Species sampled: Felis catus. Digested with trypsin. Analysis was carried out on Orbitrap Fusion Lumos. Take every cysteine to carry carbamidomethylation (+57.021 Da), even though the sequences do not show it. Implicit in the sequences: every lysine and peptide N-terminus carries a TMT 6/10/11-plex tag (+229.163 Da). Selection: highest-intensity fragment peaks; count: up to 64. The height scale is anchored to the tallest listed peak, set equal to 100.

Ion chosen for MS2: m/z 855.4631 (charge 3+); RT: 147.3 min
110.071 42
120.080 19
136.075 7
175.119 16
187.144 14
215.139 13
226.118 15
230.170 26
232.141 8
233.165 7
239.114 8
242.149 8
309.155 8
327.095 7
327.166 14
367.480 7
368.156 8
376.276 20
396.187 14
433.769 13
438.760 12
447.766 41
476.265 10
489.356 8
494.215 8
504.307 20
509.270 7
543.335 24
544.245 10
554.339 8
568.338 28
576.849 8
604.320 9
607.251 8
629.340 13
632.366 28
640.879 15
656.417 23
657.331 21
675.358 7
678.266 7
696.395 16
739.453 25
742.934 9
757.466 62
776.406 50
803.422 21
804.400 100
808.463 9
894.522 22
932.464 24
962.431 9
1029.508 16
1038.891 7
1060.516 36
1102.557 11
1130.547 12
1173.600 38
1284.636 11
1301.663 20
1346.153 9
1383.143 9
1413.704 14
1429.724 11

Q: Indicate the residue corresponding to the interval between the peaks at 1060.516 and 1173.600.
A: Between the peaks lies a gap of 113.084, matching leucine or isoleucine (L/I), for which the residue mass is 113.084.

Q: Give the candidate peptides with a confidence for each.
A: IAEITHLQQQLQEAQQMLGR
Assignment confidence: 0.99

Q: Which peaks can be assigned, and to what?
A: 175.12 (y1), 232.14 (y2), 476.27 (y4), 604.32 (y5), 803.42 (y7), 932.46 (y8), 1060.52 (y9), 1173.60 (y10), 1301.66 (y11), 1429.72 (y12), 543.34 (b3), 656.42 (b4), 757.47 (b5), 894.52 (b6), 447.77 (b6²⁺), 504.31 (b7²⁺), 568.34 (b8²⁺), 632.37 (b9²⁺), 696.40 (b10²⁺), 1284.64 (y11-NH3), 1102.56 (y19-H2O²⁺), 739.45 (b5-H2O), 438.76 (b6-H2O²⁺), 187.14 (internal IT-CO), 215.14 (internal IT), 239.11 (internal TH), 242.15 (internal LQ), 110.07 (imm(H)), 230.17 (intact tag)

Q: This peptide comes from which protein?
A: Intersectin 1 (ITSN1, A0ABI7YSG7), residues 521 to 540.

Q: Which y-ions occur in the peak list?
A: y1, y2, y4, y5, y7, y8, y9, y10, y11 and y12.

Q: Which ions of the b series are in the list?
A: b3, b4, b5, b6, b7, b8, b9 and b10.